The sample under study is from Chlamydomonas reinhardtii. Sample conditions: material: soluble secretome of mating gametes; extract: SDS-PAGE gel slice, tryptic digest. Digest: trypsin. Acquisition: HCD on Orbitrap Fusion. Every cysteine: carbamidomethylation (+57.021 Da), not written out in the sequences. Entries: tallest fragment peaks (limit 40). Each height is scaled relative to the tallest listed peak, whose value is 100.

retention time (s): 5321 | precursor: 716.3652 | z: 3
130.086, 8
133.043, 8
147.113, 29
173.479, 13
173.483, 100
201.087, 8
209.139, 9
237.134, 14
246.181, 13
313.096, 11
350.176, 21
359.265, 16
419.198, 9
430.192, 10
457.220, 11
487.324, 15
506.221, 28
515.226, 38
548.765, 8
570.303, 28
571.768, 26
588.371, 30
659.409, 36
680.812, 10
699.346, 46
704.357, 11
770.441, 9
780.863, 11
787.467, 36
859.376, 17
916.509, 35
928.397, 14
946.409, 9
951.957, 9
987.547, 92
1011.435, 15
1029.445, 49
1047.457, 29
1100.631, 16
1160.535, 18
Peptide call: HVYGIECSTIAEQATQIVK (secure, 99%)
PTMs: only the fixed ones | Elemental formula: C93H151N25O31S | Precursor error: +0.4 ppm | Share of listed intensity explained: 77% | Cleavages seen: 16 of 18 | Protein match: Protein arginine N-methyltransferase 1 (PRMT1, A8IEF3) | Location: 87-105 | Protein's organism: Chlamydomonas reinhardtii | Residues whose order the peaks leave open: H1-V2, Y3-G4
What each peak is: y1 (147.113), y2 (246.181), y3 (359.265), y4 (487.324), y5 (588.371), y6 (659.409), y7 (787.467), y8 (916.509), y9 (987.547), y10 (1100.631), b2 (237.134), b4 (457.220), b5 (570.303), b6 (699.346), b6(2+) (350.176), b7 (859.376), b7(2+) (430.192), b8 (946.409), b9 (1047.457), b10 (1160.535), b12(2+) (680.812), y1-17 (130.086), y7-17 (770.441), b8-18 (928.397), b9-18 (1029.445), b9-18(2+) (515.226), b10-18(2+) (571.768), a2 (209.139), internal-AE (201.087), imm C(cam) (133.043)